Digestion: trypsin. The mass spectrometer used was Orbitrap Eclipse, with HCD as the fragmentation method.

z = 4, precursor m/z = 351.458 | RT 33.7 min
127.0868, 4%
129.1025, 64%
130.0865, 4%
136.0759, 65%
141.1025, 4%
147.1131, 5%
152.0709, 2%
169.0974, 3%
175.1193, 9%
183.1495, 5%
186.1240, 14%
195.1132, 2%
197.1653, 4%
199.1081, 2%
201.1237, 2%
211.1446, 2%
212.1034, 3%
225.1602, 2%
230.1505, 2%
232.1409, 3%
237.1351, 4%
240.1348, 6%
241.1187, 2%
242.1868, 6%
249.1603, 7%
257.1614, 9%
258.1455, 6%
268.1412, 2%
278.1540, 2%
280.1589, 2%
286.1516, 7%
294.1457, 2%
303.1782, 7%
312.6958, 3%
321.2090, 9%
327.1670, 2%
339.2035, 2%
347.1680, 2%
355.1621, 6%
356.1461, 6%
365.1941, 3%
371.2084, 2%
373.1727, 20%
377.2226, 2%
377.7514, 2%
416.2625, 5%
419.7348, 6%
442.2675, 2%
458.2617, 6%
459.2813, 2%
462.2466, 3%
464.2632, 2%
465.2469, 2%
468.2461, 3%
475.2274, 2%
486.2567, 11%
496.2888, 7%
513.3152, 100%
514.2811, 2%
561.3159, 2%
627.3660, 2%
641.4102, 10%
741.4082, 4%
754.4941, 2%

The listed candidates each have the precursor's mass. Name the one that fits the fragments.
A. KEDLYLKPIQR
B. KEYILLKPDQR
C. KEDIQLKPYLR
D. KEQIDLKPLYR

Best fit: A
Matched b and y fragment ions: 13 for A, 3 for B, 5 for C and 2 for D.

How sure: 0.99
What each peak is:
175.12	y1
303.18	y2
416.26	y3
513.32	y4
257.16	y4++
641.41	y5
321.21	y5++
754.49	y6
377.75	y6++
459.28	y7++
258.15	b2
373.17	b3
486.26	b4
286.15	y2-NH3
496.29	y4-NH3
312.70	y5-NH3++
240.13	b2-H2O
241.12	b2-NH3
355.16	b3-H2O
356.15	b3-NH3
468.25	b4-H2O
230.15	a2
458.26	a4
183.15	internal PI-CO
211.14	internal PI
242.19	internal LK
339.20	internal PIQ
136.08	immonium Y